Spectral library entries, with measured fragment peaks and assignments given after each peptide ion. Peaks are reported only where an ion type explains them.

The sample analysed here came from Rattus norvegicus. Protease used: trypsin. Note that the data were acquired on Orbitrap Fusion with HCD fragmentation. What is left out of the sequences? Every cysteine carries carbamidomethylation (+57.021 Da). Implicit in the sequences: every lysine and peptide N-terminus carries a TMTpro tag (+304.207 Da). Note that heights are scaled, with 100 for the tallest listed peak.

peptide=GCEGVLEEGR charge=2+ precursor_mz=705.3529
157.108:5.5 (y1-H2O); 158.092:37.7 (y1-NH3); 175.119:63.4 (y1); 215.114:14.0 (y2-NH3); 232.140:100.0 (y2)
243.134:13.4 (internal-LE); 305.214:15.9 (cleaved tag); 343.172:7.5 (y3-H2O); 344.156:6.6 (y3-NH3); 347.102:22.4 (internal-CEG)
361.183:65.9 (y3); 362.236:14.4 (b1); 446.169:5.5 (internal-CEGV); 490.225:9.4 (y4); 494.272:7.3 (a2)
522.266:13.5 (b2); 586.281:5.5 (y5-NH3); 603.309:12.7 (y5); 623.314:10.5 (a3); 651.308:14.7 (b3)
702.376:6.2 (y6); 708.330:55.8 (b4); 759.399:73.7 (y7); 779.404:26.9 (a5); 807.398:53.0 (b5)
888.441:9.5 (y8); 920.481:12.6 (b6); 1049.526:9.8 (b7)
Posterior probability: 99%